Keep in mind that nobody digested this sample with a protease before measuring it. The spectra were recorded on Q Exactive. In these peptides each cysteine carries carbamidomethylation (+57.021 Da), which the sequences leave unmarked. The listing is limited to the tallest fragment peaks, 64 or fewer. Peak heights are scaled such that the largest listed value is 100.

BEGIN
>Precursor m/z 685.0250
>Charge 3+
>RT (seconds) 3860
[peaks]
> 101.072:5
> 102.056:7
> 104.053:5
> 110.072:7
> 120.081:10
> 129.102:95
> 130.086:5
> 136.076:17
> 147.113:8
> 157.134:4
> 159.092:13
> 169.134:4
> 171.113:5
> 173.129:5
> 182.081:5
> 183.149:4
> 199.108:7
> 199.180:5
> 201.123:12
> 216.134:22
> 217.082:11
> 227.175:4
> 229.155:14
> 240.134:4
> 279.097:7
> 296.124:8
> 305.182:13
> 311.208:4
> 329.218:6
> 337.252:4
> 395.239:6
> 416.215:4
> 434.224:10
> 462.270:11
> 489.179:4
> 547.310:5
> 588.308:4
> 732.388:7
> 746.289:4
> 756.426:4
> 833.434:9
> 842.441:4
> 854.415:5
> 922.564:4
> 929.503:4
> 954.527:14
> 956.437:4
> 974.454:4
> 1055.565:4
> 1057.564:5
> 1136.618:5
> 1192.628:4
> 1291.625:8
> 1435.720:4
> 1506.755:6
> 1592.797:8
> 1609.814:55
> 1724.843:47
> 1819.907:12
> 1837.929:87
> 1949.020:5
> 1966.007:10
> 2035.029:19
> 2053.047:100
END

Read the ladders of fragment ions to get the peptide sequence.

At charge 3+, a precursor m/z of 685.0250 gives a neutral mass of 2052.053 Da.

Reading from the C-terminal end, the y series starts at water plus a proton (19.018):
y1 147.113: +128.095 = K
y3 305.182: +158.069 = a gap that may be A + S, or G + T (this step gives no order)
y4 434.224: +129.042 = E
y5 547.310: +113.086 = L/I
y7 732.388: +185.078 = a gap that may be A + N, or G + Q (this step gives no order)
y8 833.434: +101.046 = T
y ion 1609.814: +776.380 = residues left unassigned
y ion 1724.843: +115.029 = D
y ion 1837.929: +113.086 = L/I
y ion 1966.007: +128.078 = K
From the last y ion to the whole peptide (MH+): 87.05 = S

For the b series, read from the N-terminus and start from a proton (1.007):
b2 216.134: +215.127 = a gap that may be K + S (this step gives no order)
b3 329.218: +113.084 = L/I
b ion 929.503: +600.285 = residues left unassigned
b ion 1057.564: +128.061 = Q
b ion 1435.720: +378.156 = residues left unassigned
b ion 1506.755: +71.035 = A

From b 929.503, y 1609.814 and the neutral mass: 485.25 = residues left unassigned
From b 1057.564, y 833.434 and the neutral mass: 163.07 = Y
From b 1435.720, y 732.388 and the neutral mass: 114.04 = N

Sequence with mass gaps: SKLD(485.25 Da)QYTNALE(158.069 Da)K. Each L may be isoleucine.

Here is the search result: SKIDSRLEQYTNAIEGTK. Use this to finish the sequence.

485.25 = SRLE (calculated 485.260)
158.069 = GT (calculated 158.069)
The peptide's calculated mass is 2052.049 Da.

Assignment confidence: high
Peak assignments: 2053.047 prec, 129.102 y1-H2O, 1837.929 y16, 1609.814 y14, 1724.843 y15, 216.134 b2, 136.076 immonium Y, 305.182 y3, 1819.907 y16-H2O, 434.224 y4, 1966.007 y17, 833.434 y8, 1592.797 y14-NH3, 147.113 y1, 732.388 y7, 199.108 b2-NH3, 102.056 immonium E, 329.218 b3, 1506.755 b13, 854.415 y15-NH3 2+, 101.072 immonium Q, 1057.564 b9, 130.086 y1-NH3, 547.310 y5, 929.503 b8, 311.208 b3-H2O, 1435.720 b12, 416.215 y4-H2O